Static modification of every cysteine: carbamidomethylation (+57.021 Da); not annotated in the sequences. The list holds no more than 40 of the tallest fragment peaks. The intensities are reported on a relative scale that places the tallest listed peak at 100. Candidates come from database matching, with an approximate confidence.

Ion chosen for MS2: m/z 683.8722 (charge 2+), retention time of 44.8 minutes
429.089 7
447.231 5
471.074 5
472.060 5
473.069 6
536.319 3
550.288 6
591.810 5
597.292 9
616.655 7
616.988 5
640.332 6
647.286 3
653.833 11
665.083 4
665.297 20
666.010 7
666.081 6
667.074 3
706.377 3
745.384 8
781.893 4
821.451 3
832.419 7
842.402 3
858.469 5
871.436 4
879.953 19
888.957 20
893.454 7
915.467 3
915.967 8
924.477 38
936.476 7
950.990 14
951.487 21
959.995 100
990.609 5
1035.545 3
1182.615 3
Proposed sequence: IAFVDADVTFLR
Assignment confidence: 90%
Other contenders: none
PTMs: none
Calculated mass: 1365.7293 Da
Mass error: +0.4 ppm
Intensity explained: 6%
Species: Staphylococcus aureus
Precursor neutral mass: 1365.730 Da
Peaks accounted for:
536.319	y4
821.451	y7
936.476	y8
1035.545	y9
1182.615	y10
591.810	y10^2+

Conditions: Derived from Staphylococcus aureus. Proteins were subjected to digestion with trypsin. Precursors were fragmented using CID; instrument: LTQ Orbitrap.